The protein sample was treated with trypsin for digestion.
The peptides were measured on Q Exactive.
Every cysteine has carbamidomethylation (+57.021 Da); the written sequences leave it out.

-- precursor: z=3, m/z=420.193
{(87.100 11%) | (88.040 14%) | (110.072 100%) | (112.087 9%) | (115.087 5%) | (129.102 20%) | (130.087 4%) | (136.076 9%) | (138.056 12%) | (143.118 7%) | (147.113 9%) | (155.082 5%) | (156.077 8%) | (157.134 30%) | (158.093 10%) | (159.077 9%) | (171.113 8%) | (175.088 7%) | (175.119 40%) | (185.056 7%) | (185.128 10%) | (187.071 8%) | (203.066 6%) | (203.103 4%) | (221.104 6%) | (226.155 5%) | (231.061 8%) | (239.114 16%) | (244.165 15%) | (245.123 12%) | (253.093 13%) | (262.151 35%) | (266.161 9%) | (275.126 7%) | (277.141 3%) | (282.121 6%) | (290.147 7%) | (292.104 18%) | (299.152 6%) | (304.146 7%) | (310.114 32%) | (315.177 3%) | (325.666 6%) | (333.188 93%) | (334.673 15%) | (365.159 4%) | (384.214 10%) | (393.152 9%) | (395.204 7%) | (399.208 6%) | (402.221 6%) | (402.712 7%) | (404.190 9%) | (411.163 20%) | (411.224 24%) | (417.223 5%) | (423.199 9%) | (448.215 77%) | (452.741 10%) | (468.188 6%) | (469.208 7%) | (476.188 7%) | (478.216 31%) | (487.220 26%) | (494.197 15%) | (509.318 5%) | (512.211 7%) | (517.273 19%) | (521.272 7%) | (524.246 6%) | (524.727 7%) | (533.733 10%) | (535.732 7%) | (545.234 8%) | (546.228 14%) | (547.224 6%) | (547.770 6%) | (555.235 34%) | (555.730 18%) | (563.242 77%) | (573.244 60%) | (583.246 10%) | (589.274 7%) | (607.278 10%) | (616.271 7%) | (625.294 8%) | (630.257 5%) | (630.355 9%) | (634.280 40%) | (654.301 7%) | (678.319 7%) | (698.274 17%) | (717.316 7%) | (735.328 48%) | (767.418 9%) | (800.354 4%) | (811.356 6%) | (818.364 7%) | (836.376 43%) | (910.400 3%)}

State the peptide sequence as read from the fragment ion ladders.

The 3+ precursor ion, m/z 420.193, has neutral mass 1257.557 Da.

We read the y series from the C-terminus, starting from water plus a proton (19.018):
y1 175.119: +156.101 = R
y2 262.151: +87.032 = S
y3 333.188: +71.037 = A
y4 448.215: +115.027 = D
y5 563.242: +115.027 = D
y6 634.280: +71.038 = A
y7 735.328: +101.048 = T
y8 836.376: +101.048 = T
MH+ minus the last y ion: 422.19 = a stretch of undetermined residues

b series (read from the N-terminus; start 1.007, a proton):
b2 171.113: +170.106 = a gap that could be A + V, or G + L/I
b4 423.199: +252.086 = a gap that could be D + H
b5 524.246: +101.047 = T
b6 625.294: +101.048 = T
b? 811.356: +186.062 = a gap that could be W, or A + D, or E + G

Reading, N- to C-terminus: [170.106 Da][252.086 Da]TTADDASR (unresolved stretches are given as masses).

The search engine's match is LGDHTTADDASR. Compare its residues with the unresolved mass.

Gap 170.106 -> LG (170.106)
Gap 252.086 -> DH (252.086)
Total: 1257.559 Da calculated, 1257.557 Da from the precursor.

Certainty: 0.99
Peak annotations:
ion	m/z
immonium H	110.072
y(3)	333.188
y(4)	448.215
y(5)	563.242
y(11)++	573.244
y(7)	735.328
y(8)	836.376
y(1)	175.119
y(6)	634.280
y(2)	262.151
int. GDH	310.114
y(9)-H2O++	478.216
y(9)++	487.220
int. GDHT	411.163
int. HT	239.114
immonium D	88.040
int. DH	253.093
y(2)-NH3	245.123
b(6)-H2O	607.278
y(1)-NH3	158.093
b(4)	423.199
immonium R-NH3	112.087
int. AS	159.077
b(6)	625.294
y(5)-H2O	545.234
int. AD	187.071
int. DD	231.061
b(2)	171.113
a(4)	395.204
b(6)-H2O++	304.146
a(2)	143.118
b(7)-H2O	678.319
y(8)-H2O	818.364
y(6)-H2O	616.271
y(10)-H2O++	535.732
y(7)-H2O	717.316
b(5)	524.246
b(8)	811.356
int. DD-CO	203.066
int. HT-H2O	221.104
int. TT	203.103
y(3)-H2O	315.177
Looks chimeric with: AM[Oxidation]HHHILNDR [z=3] - y(2) 290.147, y(3) 404.190, y(4) 517.273, b(5) 630.257, y(5) 630.355, y(6) 767.418